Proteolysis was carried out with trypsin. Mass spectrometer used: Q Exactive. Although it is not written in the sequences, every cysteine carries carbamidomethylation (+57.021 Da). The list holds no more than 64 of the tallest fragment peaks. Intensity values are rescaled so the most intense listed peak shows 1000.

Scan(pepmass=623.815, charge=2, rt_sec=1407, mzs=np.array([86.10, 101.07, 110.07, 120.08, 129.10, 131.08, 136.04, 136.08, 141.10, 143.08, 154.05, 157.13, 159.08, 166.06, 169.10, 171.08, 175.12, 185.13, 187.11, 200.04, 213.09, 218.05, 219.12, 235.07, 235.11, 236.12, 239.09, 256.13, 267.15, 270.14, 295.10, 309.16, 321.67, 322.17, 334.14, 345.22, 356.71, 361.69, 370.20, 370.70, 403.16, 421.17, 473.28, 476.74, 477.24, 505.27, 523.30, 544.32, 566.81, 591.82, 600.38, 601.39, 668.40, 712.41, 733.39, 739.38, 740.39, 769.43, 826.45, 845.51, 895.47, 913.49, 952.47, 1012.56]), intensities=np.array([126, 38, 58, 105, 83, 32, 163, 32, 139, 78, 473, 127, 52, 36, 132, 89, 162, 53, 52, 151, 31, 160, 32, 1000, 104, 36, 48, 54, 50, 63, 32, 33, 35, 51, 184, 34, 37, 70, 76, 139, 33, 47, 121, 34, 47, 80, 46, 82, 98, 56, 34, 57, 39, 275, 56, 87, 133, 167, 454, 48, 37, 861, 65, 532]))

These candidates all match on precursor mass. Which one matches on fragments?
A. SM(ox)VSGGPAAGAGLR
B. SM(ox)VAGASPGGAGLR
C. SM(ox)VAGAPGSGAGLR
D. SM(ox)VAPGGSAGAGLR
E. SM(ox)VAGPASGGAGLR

A; SM(ox)VSGGPAAGAGLR. For the b and y ions, the match counts are 13 for A, 7 for B, 7 for C, 8 for D and 7 for E.

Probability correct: 0.99
Peaks accounted for: b2 = 235.07; y11 = 913.49; y12 = 1012.56; y10 = 826.45; y8 = 712.41; b3 = 334.14; y9 = 769.43; y1 = 175.12; int PA-CO = 141.10; int PA = 169.10; L/I immonium = 86.10; y5 = 473.28; b2-CH4SO = 171.08; y6 = 544.32; int AA = 143.08; b3-CH4SO = 270.14; p-CH4SO(2+) = 591.82; int VS = 187.11; b4 = 421.17; y8(2+) = 356.71; y11-H2O = 895.47; y3 = 345.22